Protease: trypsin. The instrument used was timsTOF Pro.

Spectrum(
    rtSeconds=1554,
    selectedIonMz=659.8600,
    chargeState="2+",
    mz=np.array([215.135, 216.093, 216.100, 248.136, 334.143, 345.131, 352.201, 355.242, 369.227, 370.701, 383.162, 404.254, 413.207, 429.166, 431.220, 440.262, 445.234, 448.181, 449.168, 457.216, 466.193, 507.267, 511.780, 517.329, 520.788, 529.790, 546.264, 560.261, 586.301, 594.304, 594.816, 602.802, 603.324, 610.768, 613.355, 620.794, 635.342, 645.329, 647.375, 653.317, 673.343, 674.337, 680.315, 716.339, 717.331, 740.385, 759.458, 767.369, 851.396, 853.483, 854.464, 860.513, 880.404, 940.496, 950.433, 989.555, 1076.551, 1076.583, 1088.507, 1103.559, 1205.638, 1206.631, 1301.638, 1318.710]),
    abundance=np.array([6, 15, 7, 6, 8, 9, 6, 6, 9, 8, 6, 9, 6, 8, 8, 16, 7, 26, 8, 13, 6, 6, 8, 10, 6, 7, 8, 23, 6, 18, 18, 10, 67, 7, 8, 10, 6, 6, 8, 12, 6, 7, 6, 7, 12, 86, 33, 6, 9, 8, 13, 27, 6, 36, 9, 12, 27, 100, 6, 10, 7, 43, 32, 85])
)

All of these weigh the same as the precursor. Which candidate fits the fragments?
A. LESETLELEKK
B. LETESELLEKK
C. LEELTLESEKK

A, peptide LESETLELEKK. A count of matched b and y ions gives 10 for A, 7 for B and 5 for C.

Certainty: almost certain
Ions assigned: 404.254 [y3 +EKK] | 517.329 [y4 +L] | 759.458 [y6 +LE] | 860.513 [y7 +T] | 989.555 [y8 +E] | 1076.583 [y9 +S] | 1205.638 [y10 +E] | 603.324 [y10++] | 560.261 [b5] | 673.343 [b6 +L] | 529.790 [y9-H2O++] | 594.304 [y10-H2O++] | 215.135 [a2] | 1318.710 [precursor]
Probable second peptide in the scan: NTYSIHYAPPR (2+, m/z 659.83): 216.100 [b2] | 369.227 [y3] | 440.262 [y4] | 466.193 [b4] | 716.339 [b6] | 740.385 [y6]